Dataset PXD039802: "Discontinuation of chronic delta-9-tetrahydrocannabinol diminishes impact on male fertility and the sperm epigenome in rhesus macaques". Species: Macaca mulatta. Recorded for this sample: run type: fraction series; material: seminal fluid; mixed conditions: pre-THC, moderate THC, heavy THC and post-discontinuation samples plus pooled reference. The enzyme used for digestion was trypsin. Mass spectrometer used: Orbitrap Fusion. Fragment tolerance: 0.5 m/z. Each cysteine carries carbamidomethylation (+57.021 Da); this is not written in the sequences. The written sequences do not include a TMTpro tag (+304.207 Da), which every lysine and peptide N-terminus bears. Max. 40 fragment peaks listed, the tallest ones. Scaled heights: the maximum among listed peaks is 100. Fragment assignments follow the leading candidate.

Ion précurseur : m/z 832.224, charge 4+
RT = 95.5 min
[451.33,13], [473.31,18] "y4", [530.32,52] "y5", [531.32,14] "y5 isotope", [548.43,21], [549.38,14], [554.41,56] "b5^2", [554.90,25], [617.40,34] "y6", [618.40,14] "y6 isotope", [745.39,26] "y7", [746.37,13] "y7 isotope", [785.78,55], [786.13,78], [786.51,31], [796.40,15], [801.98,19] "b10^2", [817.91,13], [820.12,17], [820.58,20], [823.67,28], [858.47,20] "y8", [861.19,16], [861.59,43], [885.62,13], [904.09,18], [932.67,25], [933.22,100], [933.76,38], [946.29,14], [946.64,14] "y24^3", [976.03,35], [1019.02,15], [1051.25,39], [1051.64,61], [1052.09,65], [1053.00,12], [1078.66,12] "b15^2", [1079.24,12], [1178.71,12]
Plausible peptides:
  IAVSKPN(deam)GPQPQTDLQALLQSGAQVR: 0.50
  IAVSKPNGPQ(deam)PQTDLQALLQSGAQVR: 0.15
  IAVSKPNGPQPQ(deam)TDLQALLQSGAQVR: 0.05